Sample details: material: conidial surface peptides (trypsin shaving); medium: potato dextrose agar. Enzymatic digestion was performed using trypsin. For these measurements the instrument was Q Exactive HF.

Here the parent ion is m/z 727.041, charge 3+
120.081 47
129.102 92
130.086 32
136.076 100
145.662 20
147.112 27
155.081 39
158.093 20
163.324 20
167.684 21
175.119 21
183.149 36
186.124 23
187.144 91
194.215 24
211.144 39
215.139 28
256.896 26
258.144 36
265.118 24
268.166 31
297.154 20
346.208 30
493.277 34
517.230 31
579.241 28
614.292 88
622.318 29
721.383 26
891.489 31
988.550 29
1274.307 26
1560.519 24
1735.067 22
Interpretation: ITNANVKGDDYPGLVEFAQK
Reliability: 90%
PTMs: none; Elemental formula: C97H151N25O32; Monoisotopic mass: 2178.0957 Da; Explained intensity: 60%; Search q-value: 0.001; Residues whose order the peaks leave open: I1-T2, N3-Y11, G13-L14, A18-Q19
Peak labels:
y1 147.112
y3 346.208
y4 493.277
y5 622.318
y6 721.383
y8 891.489
y9 988.550
b2 215.139
y1-H2O 129.102
y1-NH3 130.086
y2-NH3 258.144
a2 187.144
int(PG) 155.081
int(KG) 186.124
int(PGL) 268.166
F immonium 120.081
Y immonium 136.076